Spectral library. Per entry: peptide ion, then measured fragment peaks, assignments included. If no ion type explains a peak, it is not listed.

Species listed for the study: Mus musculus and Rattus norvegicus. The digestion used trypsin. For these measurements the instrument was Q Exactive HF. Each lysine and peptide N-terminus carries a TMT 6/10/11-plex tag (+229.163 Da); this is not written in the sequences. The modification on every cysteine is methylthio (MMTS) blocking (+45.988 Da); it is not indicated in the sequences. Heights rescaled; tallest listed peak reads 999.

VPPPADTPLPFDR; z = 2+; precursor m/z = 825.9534
120.080	92	Imm-F
141.101	23	int PA-CO
158.092	25	y1-NH3
169.096	47	int PA
175.118	220	y1
187.071	25	int AD
195.112	39	int PP
217.080	34	int DT
230.169	999	intact tag
266.149	34	int PPA
273.117	35	y2-NH3
284.122	110	int PAD
301.242	365	a1
329.236	507	b1
360.153	90	int PFD
381.174	108	int PPAD
478.226	92	int PPPAD
482.221	28	int PPADT
517.237	47	y4-NH3
534.264	48	y4
564.787	49	y10^2+
613.311	188	y11^2+
661.837	355	y12^2+
744.400	31	y6
845.447	302	y7
1128.571	92	y10
1225.613	74	y11
1322.667	506	y12
P(correct): 0.99

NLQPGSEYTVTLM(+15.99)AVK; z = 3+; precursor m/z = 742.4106
136.075	348	Imm-Y
155.080	74	int PG
173.127	59	int TV-CO
201.122	62	int TV
224.101	62	int PGS-H2O
230.169	448	intact tag
242.112	71	int PGS
316.216	62	a1
344.211	397	b1
370.169	45	int QPGS
371.154	110	int PGSE
376.273	619	y1
429.299	110	a2
457.294	324	b2
475.342	337	y2
546.378	417	y3
557.358	120	a3
585.352	999	b3
629.414	268	y4-CH4SO
693.413	249	y4
721.410	56	b5-H2O
739.426	74	b5
826.456	113	b6
843.544	131	y6-CH4SO
907.544	106	y6
927.503	44	a7
955.500	208	b7
1118.565	97	b8
1201.599	77	b9-H2O
1219.615	57	b9
1220.609	60	b9 13C
1318.677	49	b10
1401.716	43	b11-H2O
P(correct): 0.99

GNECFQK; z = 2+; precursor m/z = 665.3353
120.080	162	Imm-F
230.169	999	intact tag
259.195	40	a1
287.189	163	b1
373.237	132	a2
376.273	324	y1
401.233	196	b2
502.277	170	a3
504.331	57	y2
530.274	162	b3
651.398	33	y3
656.823	111	prec-NH3^2+
679.270	46	b4
800.395	60	y4
954.400	51	b6
P(correct): 0.99

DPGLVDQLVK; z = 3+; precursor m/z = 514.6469
155.080	37	int PG
187.106	30	int VD-CO
215.101	127	int VD
230.169	572	intact tag
244.091	127	int DQ
345.195	411	b1
376.273	999	y1
442.248	48	b2
471.276	43	a3
475.341	640	y2
499.269	397	b3
584.356	244	a4
588.424	200	y3
612.352	779	b4
711.418	209	b5
716.488	37	y4
826.449	223	b6
954.508	101	b7
P(correct): 0.99